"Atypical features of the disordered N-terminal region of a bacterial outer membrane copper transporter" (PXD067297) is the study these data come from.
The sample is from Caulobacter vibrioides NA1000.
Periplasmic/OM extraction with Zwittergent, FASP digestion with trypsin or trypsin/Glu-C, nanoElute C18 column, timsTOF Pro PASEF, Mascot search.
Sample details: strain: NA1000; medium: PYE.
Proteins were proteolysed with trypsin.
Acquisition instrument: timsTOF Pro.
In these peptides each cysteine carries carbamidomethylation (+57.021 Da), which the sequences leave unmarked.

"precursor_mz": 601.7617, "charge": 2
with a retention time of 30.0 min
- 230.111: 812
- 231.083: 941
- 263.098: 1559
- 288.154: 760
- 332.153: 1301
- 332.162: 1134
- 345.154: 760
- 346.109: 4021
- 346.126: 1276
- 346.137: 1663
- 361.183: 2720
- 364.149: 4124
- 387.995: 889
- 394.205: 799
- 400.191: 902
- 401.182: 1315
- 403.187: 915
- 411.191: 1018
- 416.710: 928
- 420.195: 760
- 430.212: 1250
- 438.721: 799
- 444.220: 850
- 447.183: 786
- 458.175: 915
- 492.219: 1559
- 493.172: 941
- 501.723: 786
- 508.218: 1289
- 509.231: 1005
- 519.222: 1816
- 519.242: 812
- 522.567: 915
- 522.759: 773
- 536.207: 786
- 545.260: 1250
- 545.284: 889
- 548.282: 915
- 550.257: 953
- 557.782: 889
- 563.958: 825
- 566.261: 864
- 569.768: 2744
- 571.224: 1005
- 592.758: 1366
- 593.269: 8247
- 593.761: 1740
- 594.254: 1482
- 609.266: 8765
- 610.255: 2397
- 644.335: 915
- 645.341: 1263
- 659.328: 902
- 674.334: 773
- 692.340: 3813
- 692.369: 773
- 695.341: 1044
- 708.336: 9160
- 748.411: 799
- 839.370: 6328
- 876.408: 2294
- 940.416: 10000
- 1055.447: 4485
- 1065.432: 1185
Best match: FDTM[Oxidation]VTMADR
P(correct): 70%
Other possibilities: FDTMVTM[Oxidation]ADR (30%)
Positional isomers that this scan does not fully resolve.
Source protein: Glutamine synthetase (glnA, A0A0H3C9D7) | Location: 226-235 | Protein's organism: Caulobacter vibrioides | Observed mass: 1201.509 Da
Fragment assignments for the first candidate:
940.416	y8
593.269	y5
839.370	y7
1055.447	y9
364.149	b3
692.340	y6
361.183	y3
610.255	b5
519.222	y9-H2O++
346.137	b3-H2O
263.098	b2
492.219	y4
592.758	precursor-H2O++
332.162	internal VTM
411.191	y7-H2O++
493.172	b4-H2O
447.183	b4-CH4SO
674.334	y6-H2O
420.195	y7++